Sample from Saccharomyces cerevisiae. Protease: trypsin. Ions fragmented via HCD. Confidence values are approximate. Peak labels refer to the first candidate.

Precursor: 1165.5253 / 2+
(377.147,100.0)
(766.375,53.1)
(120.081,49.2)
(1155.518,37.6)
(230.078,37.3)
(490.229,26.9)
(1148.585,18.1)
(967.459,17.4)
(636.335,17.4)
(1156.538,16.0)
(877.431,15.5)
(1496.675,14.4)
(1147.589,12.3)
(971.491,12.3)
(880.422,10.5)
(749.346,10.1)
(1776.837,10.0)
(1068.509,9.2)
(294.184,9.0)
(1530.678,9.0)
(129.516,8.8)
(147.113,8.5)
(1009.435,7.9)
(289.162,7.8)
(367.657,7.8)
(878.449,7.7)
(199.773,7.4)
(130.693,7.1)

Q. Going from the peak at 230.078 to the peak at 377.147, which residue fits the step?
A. The match is phenylalanine (F): gap 147.069, residue mass 147.068.

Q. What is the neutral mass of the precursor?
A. Subtract 1.00728 from the m/z and multiply the result by 2: 2329.036 Da.

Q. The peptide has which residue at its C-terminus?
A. K, that is, lysine.

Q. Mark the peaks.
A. 147.11 [y1], 294.18 [y2], 766.38 [y7], 880.42 [y8], 967.46 [y9], 1068.51 [y10], 1155.52 [y11], 1530.68 [y14], 230.08 [b2], 377.15 [b3], 490.23 [b4], 749.35 [y7-NH3], 120.08 [immonium F]

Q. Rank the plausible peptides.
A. NDFIYFDM[+15.9949]LSTSNPSSSNFK
Match probability: 99%

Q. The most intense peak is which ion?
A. m/z 377.147, ion b3, the first 3 residues (NDF), charge 1+.